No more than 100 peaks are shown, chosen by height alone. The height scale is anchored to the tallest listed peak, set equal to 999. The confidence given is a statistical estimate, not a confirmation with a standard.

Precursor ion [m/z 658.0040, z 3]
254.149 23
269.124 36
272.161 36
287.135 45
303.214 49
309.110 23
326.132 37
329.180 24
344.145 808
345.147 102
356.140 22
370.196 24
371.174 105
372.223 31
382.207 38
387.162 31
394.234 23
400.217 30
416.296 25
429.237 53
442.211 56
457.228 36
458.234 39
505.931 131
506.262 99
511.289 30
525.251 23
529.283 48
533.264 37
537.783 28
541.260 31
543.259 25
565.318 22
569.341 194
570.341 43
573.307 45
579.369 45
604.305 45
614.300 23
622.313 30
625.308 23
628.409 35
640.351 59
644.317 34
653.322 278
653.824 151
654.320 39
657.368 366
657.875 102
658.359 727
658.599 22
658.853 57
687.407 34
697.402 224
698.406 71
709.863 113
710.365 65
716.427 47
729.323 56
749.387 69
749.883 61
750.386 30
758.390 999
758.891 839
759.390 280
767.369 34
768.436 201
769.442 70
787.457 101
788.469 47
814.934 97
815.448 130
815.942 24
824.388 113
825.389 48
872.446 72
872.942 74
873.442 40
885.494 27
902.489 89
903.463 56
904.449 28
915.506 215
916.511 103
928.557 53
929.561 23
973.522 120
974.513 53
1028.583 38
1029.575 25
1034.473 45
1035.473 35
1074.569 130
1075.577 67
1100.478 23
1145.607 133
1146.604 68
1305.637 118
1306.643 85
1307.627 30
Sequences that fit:
* DLDIPLC(cam)ATADAHYIKR, 99%
Elemental formula: C86H138N24O27S | Calculated monoisotopic mass: 1970.9884 Da | Backbone bonds with an ion: 13 of 16 | Measured neutral mass: 1970.990 Da | Stretches of unproven order: D1-L2, H13-Y14, K16-R17
Assigned peaks:
- 303.21: y2
- 326.13: b3-H2O
- 344.15: b3
- 345.15: b3 13C
- 371.17: internal-PLC(cam)
- 394.23: y6(2+)
- 416.30: y3
- 429.24: a4
- 442.21: internal-PLC(cam)A
- 457.23: b4
- 537.78: y9(2+)
- 543.26: internal-PLC(cam)AT
- 573.31: y10(2+)
- 614.30: internal-PLC(cam)ATA
- 644.32: y11-H2O(2+)
- 653.32: y11(2+)
- 653.82: y11(2+) 13C
- 654.32: y11(2+) 13C2
- 709.86: y12(2+)
- 710.37: y12(2+) 13C
- 716.43: y5
- 749.39: y13-H2O(2+)
- 749.88: y13-H2O(2+) 13C
- 750.39: y13-H2O(2+) 13C2
- 758.39: y13(2+)
- 758.89: y13(2+) 13C
- 759.39: y13(2+) 13C2
- 787.46: y6
- 814.93: y14(2+)
- 872.45: y15(2+)
- 872.94: y15(2+) 13C
- 873.44: y15(2+) 13C2
- 902.49: y7
- 973.52: y8
- 1074.57: y9
- 1075.58: y9 13C
- 1145.61: y10
- 1146.60: y10 13C
- 1305.64: y11
- 1306.64: y11 13C

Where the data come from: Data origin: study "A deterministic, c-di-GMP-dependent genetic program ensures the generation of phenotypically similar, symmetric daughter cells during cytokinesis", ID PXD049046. The sample comes from Myxococcus xanthus. Conditions of this sample: material: cells; treatment: biotin 100 µM and cephalexin 35 µg/ml; time: 4 h; medium: 1% CTT liquid medium; extract: streptavidin enrichment of biotinylated proteins, on-bead tryptic digest. Digest: trypsin. Instrument = Orbitrap Exploris 480; fragmentation = HCD.